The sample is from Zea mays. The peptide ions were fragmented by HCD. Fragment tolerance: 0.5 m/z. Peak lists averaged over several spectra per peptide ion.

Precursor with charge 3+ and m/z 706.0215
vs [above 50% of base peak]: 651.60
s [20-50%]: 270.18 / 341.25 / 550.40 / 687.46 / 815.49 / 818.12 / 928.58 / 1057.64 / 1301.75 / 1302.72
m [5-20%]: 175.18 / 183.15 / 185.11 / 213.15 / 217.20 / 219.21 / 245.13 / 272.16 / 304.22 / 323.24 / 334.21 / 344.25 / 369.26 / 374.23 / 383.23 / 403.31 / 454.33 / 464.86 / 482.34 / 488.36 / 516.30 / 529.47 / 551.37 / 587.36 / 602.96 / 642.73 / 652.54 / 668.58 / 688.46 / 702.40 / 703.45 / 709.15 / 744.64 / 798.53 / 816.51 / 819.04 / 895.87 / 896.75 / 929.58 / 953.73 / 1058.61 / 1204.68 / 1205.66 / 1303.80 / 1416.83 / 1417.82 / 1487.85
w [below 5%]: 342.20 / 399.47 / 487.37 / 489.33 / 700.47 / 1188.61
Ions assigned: y1 at 175.18; a2 at 183.15; y2 at 304.22; y5(2+) at 344.25; b4 at 383.23; y3 at 403.31; a5 at 454.33; y7(2+) at 464.86; b5 at 482.34; y8(2+) at 529.47; y4 at 550.40; y4 13C at 551.37; y9(2+) at 602.96; y10(2+) or b12(2+) at 651.60; y17(3+) at 668.58; y5 at 687.46; y5 13C at 688.46; b7 at 700.47; y11(2+) at 709.15; y12(2+) at 744.64; y6 or b8 at 815.49; y13(2+) at 818.12; y15(2+) at 895.87; y7 at 928.58; y7 13C at 929.58; y16(2+) at 953.73; y8 at 1057.64; y8 13C at 1058.61; b11 at 1188.61; y9 at 1204.68; y9 13C at 1205.66; y10 or b12 at 1301.75; y11 at 1416.83; y11 13C at 1417.82; y12 at 1487.85
Candidates:
* LPDGVFADPFELQHFVER, probability 0.99
Mods: none
Monoisotopic mass: 2115.0425 Da
Matched intensity: 66%
Bonds covered: 15 of 17